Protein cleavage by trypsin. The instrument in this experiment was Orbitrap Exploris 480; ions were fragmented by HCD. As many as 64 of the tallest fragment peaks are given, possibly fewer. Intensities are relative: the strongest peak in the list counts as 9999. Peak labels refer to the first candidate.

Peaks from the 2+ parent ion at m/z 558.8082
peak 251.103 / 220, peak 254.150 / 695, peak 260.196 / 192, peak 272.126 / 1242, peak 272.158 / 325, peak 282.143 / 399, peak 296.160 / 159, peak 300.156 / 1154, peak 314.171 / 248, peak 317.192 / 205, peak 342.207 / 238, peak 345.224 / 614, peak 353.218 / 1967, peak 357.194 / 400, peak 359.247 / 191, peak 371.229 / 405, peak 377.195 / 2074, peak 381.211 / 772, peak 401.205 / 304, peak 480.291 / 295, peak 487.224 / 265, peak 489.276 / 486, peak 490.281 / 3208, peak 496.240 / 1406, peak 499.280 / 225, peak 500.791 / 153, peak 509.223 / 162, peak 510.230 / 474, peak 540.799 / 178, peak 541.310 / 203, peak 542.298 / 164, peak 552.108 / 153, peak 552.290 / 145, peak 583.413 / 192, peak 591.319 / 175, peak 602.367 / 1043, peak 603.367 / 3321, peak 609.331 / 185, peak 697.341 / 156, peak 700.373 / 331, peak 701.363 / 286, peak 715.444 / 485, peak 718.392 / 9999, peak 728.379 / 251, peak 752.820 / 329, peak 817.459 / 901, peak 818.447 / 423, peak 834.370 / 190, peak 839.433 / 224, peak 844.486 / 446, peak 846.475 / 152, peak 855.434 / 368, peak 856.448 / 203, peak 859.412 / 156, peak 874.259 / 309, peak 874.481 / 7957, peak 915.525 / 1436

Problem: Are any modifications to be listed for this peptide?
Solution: No, there is none to report.

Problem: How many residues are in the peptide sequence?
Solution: It contains 10 residues.

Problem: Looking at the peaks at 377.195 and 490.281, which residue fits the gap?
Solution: The gap comes to 113.086. The residue that fits is leucine or isoleucine (L/I), residue mass 113.084.

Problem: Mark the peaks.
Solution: 377.195 [y3] | 490.281 [y4] | 603.367 [y5] | 718.392 [y6] | 817.459 [y7] | 874.481 [y8] | 300.156 [b3] | 701.363 [y6-NH3] | 282.143 [b3-H2O] | 381.211 [b4-H2O] | 496.240 [b5-H2O] | 272.158 [a3] | 272.126 [internal-GVD]

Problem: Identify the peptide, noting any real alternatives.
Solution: ELGVDLLMAR - very high, 99%